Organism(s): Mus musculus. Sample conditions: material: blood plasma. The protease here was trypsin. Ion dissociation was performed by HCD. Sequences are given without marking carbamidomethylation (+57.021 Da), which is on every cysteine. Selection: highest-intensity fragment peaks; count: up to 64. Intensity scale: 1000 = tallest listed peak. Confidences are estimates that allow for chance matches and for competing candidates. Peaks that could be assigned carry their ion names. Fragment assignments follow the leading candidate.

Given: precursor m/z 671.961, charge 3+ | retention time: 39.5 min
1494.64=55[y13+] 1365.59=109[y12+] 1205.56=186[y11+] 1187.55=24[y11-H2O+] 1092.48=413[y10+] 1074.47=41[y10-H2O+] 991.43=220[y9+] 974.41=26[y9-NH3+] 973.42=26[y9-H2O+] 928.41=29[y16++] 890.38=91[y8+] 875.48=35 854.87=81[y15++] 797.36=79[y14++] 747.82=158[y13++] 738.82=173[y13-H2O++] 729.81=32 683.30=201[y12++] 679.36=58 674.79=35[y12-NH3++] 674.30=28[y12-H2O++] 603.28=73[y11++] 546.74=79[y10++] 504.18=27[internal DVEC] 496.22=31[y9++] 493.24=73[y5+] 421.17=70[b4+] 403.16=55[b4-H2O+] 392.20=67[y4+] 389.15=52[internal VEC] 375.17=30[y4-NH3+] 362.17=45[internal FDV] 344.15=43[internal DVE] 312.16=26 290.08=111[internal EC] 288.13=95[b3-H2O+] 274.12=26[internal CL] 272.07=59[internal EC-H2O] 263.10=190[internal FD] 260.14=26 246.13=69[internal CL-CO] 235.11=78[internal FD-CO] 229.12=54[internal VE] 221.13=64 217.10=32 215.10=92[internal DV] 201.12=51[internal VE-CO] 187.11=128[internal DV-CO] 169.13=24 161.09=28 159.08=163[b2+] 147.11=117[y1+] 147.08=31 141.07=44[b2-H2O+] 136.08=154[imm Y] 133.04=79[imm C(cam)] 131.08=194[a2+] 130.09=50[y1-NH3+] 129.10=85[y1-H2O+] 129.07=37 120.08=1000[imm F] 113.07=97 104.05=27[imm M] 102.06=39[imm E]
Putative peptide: GTFDVECLTTD[Dehydrated]HYTGGMK (80%)
Precursor neutral mass: 2012.861 Da